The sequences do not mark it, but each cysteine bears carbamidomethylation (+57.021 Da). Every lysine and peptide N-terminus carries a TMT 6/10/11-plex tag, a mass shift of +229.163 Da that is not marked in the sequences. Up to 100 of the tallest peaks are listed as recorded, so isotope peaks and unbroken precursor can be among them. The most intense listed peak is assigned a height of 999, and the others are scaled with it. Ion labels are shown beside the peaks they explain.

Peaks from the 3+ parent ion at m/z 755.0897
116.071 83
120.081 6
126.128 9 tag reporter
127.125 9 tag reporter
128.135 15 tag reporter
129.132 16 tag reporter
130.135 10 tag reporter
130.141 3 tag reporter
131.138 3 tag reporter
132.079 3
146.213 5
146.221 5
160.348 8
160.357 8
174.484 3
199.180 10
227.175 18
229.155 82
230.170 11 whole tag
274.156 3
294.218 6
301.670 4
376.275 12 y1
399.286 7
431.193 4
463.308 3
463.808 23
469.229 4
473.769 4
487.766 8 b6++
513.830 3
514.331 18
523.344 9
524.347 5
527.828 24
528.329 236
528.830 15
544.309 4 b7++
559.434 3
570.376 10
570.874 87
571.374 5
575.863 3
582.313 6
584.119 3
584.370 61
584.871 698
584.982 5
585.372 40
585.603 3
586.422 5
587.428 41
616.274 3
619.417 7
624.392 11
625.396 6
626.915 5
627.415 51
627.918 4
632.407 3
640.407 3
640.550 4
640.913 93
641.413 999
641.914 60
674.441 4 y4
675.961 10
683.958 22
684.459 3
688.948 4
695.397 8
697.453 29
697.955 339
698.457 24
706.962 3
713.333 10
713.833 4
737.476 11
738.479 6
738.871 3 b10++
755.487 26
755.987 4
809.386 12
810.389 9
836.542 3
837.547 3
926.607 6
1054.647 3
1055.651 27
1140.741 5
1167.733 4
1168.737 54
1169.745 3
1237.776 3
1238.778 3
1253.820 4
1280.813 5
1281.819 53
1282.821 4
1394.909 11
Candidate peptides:
#1 LHIDEHLMEELANIK	weak, 60%
Neutral mass: 2262.247 Da
Further peaks fit a co-eluting peptide: KPLEEIILP, 2+, precursor 755.49. Ions: y1 116.071, y2 229.155, b4 926.607, b5 1055.651, b6 1168.737, b7 1281.819, b8 1394.909

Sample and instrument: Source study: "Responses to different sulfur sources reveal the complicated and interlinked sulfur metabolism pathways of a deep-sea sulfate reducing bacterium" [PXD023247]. The specimen is from Oceanidesulfovibrio marinus. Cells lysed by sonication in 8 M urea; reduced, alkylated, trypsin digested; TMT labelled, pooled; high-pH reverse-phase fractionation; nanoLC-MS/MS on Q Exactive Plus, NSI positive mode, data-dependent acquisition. The digesting enzyme was trypsin. The fragmentation method was HCD, and the measurements were made on Q Exactive Plus.